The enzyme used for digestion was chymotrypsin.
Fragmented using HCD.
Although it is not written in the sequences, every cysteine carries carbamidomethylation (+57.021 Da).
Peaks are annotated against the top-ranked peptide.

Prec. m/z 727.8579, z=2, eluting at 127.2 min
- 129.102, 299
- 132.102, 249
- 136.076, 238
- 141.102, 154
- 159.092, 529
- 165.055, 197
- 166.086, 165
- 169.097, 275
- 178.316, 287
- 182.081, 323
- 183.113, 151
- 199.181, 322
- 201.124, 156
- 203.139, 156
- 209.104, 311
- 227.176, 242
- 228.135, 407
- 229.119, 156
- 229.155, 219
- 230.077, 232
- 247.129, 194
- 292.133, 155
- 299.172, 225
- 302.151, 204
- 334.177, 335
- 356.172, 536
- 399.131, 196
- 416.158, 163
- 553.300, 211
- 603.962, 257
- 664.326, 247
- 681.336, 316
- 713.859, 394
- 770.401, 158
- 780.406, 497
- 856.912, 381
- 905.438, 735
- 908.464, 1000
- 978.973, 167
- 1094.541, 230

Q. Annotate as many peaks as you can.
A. 132.102 (y1 +L) | 247.129 (y2 +D) | 209.104 (b2 +AH) | 356.172 (b3 +F) | 681.336 (b6 +PLD) | 780.406 (b7 +V) | 908.464 (b8 +Q) | 1094.541 (b9 +W) | 229.119 (y2-H2O) | 416.158 (internal WND) | 553.300 (internal PLDVQ) | 159.092 (Imm-W)

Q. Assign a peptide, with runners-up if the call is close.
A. AHFPLDVQWNDL
Estimated confidence: 99%
Next best: none

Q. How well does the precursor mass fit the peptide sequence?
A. The theoretical value, m/z 727.8568, yields a relative error of +1.5 ppm.